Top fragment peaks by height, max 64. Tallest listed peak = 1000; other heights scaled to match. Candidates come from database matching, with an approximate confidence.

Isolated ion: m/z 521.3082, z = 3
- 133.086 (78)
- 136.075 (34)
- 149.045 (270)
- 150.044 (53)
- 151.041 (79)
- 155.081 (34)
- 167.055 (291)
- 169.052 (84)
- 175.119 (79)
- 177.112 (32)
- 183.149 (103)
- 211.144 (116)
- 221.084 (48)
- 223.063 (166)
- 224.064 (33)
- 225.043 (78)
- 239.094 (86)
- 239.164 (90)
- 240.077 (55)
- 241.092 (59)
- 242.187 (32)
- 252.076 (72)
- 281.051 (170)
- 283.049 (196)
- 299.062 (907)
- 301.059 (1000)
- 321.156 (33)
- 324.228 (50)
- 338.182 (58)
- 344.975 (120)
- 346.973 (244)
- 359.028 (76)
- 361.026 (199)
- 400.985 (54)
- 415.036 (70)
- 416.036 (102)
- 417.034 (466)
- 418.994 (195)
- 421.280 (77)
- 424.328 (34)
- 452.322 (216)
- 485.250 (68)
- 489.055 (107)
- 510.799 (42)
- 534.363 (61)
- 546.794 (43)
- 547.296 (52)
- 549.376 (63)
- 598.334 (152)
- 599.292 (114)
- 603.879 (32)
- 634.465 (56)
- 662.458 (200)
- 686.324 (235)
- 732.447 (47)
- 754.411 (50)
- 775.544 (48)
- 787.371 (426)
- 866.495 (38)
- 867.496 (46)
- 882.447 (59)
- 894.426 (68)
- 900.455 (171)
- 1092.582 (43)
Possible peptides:
1. KLPLPLLTSNFYR 99%
Theoretical neutral mass: 1560.9028 Da
Error: -0.0 ppm
Intensity explained: 27%
Backbone bonds with an ion: 10 of 12
From protein: Ligatin (eIF2D, Q9GU72)
Taxon: Drosophila melanogaster
Measured neutral mass: 1560.903 Da
Order taken from the database: K1-L2, P3-L4
Fragment matches:
immonium Y: 136.075
y1: 175.119
b2: 242.187
y2-NH3: 321.156
int LPL: 324.228
y2: 338.182
int LPLP: 421.280
a4: 424.328
b4: 452.322
y3: 485.250
int PLPLL: 534.363
y9-H2O++: 546.794
y9-H2O++ M+1: 547.296
b5: 549.376
y4: 599.292
a6: 634.465
b6: 662.458
y5: 686.324
b7: 775.544
y6: 787.371
y7-H2O: 882.447
y7: 900.455
y9-H2O: 1092.582

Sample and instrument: The sample comes from Drosophila melanogaster. The sample: material: ovary; extract: streptavidin-enriched biotinylated peptides. Cleaved with trypsin. The instrument in this experiment was Orbitrap Eclipse; ions were fragmented by HCD.